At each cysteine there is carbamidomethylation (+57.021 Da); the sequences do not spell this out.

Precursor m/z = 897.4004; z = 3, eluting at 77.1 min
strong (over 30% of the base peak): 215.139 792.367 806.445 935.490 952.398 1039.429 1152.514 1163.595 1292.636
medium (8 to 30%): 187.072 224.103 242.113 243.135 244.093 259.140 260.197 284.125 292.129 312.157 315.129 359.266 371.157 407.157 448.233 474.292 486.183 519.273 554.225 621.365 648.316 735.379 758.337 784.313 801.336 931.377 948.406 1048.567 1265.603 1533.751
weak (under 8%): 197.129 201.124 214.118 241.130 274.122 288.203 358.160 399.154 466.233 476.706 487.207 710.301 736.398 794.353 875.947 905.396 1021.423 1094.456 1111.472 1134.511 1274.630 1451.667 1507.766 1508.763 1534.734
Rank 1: DAEK[Carbamyl]ENAFYQDALLSCGSEACLR (0.90)
Modified residues: carbamylation on K4
Error: +1.7 ppm
Intensity explained: 51%
Bond coverage: 14 of 22
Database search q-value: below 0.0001
Precursor neutral mass: 2689.179 Da
Order not shown by the fragments: D1-A2, E3-A7, D11-A12, G17-S18, L22-R23
Peak assignments:
ion	m/z
b2	187.07
LS internal	201.12
EN internal	244.09
CL internal	274.12
y2	288.20
YQ internal	292.13
ENA internal	315.13
YQD internal	407.16
y3	448.23
y8++	476.71
y4	519.27
FYQD internal	554.23
y5	648.32
b7-NH3	784.31
y7	792.37
b7	801.34
b8-NH3	931.38
b8	948.41
y8	952.40
y9-H2O	1021.42
y9	1039.43
b9-NH3	1094.46
b9	1111.47
y10-H2O	1134.51
y10	1152.51
y11	1265.60
y13	1451.67

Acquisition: The origin of the sample is Dreissena polymorpha. The proteins had been digested by trypsin. Measurements were performed with Q Exactive HF as the instrument.